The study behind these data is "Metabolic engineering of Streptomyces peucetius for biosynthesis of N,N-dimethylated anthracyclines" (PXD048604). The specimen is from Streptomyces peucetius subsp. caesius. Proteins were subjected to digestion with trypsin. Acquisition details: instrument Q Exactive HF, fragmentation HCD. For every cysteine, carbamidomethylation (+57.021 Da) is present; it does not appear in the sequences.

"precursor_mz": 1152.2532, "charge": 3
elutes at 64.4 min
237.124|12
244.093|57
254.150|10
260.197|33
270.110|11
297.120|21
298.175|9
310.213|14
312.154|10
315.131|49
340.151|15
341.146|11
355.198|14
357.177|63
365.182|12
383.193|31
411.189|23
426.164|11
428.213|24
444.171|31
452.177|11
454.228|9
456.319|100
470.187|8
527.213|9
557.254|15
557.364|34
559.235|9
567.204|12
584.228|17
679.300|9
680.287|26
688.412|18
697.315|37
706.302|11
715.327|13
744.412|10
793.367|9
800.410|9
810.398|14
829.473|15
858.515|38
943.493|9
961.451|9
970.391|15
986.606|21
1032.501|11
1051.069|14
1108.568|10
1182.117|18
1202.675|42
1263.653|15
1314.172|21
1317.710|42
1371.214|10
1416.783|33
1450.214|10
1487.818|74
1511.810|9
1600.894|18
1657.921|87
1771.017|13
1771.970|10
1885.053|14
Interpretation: INEAEGTITYFDSENIGIAVDSEKGLMTPVIK
Estimated confidence: 99%
Alternative assignments: nothing close
Formula: C152H244N36O53S
Precursor mass error: +4.4 ppm
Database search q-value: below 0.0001
Species: Streptomyces peucetius
Peak annotations: 456.32: y4, 1657.92: y16, 1487.82: y14, 357.18: b3, 244.09: internal NE, 315.13: internal NEA, 1317.71: y12, 1202.68: y11, 858.52: y8, 697.32: b7-H2O, 557.36: y5, 1416.78: y13, 260.20: y2, 444.17: internal NEAE, 428.21: b4, 411.19: b4-NH3, 1314.17: y24^2, 986.61: y9, 297.12: internal NEA-H2O, 1182.12: y22^2, 688.41: y6, 1600.89: y15, 1263.65: y23^2, 829.47: y16^2, 557.25: b5, 340.15: b3-NH3, 1051.07: y20^2, 1885.05: y18, 810.40: b8-H2O, 310.21: internal PVI, 1771.02: y17, 715.33: b7, 426.16: internal YFD, 1108.57: y21^2, 744.41: y14^2, 527.21: internal TYFD, 298.18: internal TPV